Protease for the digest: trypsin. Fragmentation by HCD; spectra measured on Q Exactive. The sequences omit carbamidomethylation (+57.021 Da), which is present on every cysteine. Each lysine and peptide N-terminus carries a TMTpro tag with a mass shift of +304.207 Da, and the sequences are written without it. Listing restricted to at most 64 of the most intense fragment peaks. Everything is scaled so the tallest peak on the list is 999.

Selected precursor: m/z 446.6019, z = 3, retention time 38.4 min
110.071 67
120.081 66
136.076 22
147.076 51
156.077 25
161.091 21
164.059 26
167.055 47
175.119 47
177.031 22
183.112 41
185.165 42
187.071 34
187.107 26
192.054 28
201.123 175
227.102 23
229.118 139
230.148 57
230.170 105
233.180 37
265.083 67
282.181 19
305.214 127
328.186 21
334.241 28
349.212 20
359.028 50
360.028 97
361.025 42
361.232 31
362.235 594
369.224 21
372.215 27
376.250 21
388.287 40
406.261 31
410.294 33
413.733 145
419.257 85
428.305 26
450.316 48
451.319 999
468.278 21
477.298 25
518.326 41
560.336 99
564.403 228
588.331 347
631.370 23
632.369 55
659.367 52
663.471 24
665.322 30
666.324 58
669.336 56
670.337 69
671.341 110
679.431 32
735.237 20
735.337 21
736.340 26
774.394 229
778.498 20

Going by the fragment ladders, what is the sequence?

A precursor at m/z 446.6019 with charge 3+ means a neutral mass of 1336.784 Da.

y series, C-terminal end first, starting from the mass of water plus a proton (19.018):
y1 451.319: +432.301 = K(+304.21)
y2 564.403: +113.084 = L/I
y3 679.431: +115.028 = D
Subtracting the last y ion from MH+: 658.36 = a stretch that the mass alone does not identify

b series from the N-terminal end, starting value H+ (1.007):
b1 362.235: +361.228 = G with the terminal +304.21
b3 588.331: +226.096 = possibly E + P (order not shown)
b4 659.367: +71.036 = A
b5 774.394: +115.027 = D
Interval from the last b ion to the full peptide (MH+ less H2O): 545.39 = possibly K(+304.21) + L/I (order not shown)

That gives G[226.096]ADLK; these steps do not settle the rest. Each L may be isoleucine.

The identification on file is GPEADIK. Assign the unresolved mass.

226.096: PE, 226.095 by calculation
Calculated mass 1336.785 Da; observed 1336.784 Da.

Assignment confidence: 0.98
Peak identities:
187.071 → int AD
201.123 → int DI-CO
227.102 → int PE
229.118 → int DI
305.214 → whole tag
334.241 → a1
362.235 → b1
451.319 → y1
560.336 → a3
564.403 → y2
588.331 → b3
631.370 → a4
659.367 → b4
679.431 → y3
774.394 → b5